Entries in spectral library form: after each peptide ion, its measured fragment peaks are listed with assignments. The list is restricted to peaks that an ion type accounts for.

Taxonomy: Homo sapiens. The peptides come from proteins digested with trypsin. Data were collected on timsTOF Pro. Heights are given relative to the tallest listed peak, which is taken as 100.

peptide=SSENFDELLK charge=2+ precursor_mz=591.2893
260.201 11 y2
373.280 15 y3
484.314 17 y4-H2O
506.189 29 int ENFD
539.266 12 y9-NH3++
548.198 13 b5-NH3
565.231 10 b5
582.284 30 precursor-H2O++
617.354 96 y5
764.421 100 y6
861.438 20 y7-NH3
878.462 98 y7
989.492 31 y8-H2O
1007.504 47 y8
Conf.: 0.99

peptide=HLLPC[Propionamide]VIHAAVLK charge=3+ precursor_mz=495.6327
223.158 13 a2
251.151 42 b2
346.224 30 b3-H2O
364.233 12 b3
371.178 13 int PC[Propionamide]V
492.780 35 b8++
501.339 23 y5
519.281 33 b9-H2O++
528.299 31 b9++
561.329 27 y10++
563.811 58 b10++
613.352 18 b11++
635.338 15 b5
638.408 16 y6
706.413 17 a6
734.410 100 b6
847.489 17 b7
850.555 12 y8
Conf.: 0.99